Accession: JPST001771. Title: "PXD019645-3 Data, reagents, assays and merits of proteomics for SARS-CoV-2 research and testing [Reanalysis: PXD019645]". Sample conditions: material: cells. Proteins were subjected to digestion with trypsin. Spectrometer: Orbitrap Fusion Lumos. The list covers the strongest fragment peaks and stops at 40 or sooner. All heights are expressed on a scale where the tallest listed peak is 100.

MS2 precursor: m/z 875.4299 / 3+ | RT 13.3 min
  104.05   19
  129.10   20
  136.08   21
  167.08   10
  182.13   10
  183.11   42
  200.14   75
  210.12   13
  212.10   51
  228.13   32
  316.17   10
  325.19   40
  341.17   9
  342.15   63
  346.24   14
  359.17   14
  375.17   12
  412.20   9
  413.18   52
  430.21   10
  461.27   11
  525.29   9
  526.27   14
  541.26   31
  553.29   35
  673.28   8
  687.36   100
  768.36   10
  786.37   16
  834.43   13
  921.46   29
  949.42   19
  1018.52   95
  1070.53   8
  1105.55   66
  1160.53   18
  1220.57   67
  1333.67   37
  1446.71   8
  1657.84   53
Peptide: QVMALC(+57.02)TYPNLLDSPSFPEDAKK - near certain, 99%
Mods: carbamidomethylation on C6
Mass error: +0.6 ppm
Matched intensity: 93%
Backbone bonds with an ion: 13 of 22
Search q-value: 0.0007
Residues the ladder does not order: Q1-V2, L5-Y8, P9-L11, P18-E19, A21-K23
Annotation:
mz,ion
687.36,y6
1018.52,y9
200.14,a2
1220.57,y11
1105.55,y10
342.15,b3-NH3
1657.84,y15
413.18,b4-NH3
212.10,int(PN)
325.19,int(PNL)
1333.67,y12
553.29,int(PNLLD)
228.13,b2
541.26,int(PEDAK)
921.46,y8
136.08,immonium Y
129.10,y1-H2O
949.42,b8-H2O
104.05,immonium M
1160.53,b10-H2O
786.37,b7-H2O
526.27,b5-NH3
346.24,y3
359.17,b3
834.43,y7
210.12,b2-H2O
375.17,int(LC(+57.02)T)
461.27,y4
316.17,int(MAL)
430.21,b4
412.20,b4-H2O
525.29,b5-H2O
341.17,b3-H2O
673.28,int(PSFPED)